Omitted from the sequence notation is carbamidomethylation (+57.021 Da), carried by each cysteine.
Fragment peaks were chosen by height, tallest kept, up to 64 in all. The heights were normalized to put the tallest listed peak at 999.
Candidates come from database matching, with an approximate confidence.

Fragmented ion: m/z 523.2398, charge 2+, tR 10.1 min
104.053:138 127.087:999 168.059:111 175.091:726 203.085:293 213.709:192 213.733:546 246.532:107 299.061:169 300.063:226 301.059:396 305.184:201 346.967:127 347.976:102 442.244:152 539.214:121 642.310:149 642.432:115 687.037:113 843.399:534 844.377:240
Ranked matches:
#1 AMSNAEHTGK	90%
Modifications: none
Calculated monoisotopic mass: 1044.4658 Da
Share of listed intensity explained: 36%
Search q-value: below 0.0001
Source protein: Mycocerosate synthase (mas, A0ABD4Q2W2)
Location: 1729-1738
Organism: Mycobacterium tuberculosis
Peak annotations: 175.091 a2+, 843.399 y8+, 203.085 b2+, 305.184 y3+, 442.244 y4+, 104.053 imm(M)

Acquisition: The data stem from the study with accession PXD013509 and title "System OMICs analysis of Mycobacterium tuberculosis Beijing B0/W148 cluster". The analysed material came from Mycobacterium tuberculosis. Cells grown statically in Middlebrook 7H9 with OADC, bead-beating lysis, SDS/DTT, 1D SDS-PAGE, in-gel trypsin digestion (fractionated or total load), C18 cleanup; nano-LC C18 with Q Exactive HF, data-dependent top-25 HCD. Sample conditions: material: cells; medium: Middlebrook 7H9 with OADC; extract: whole-cell lysate, in-gel trypsin digest. Peptides were generated by digestion with trypsin.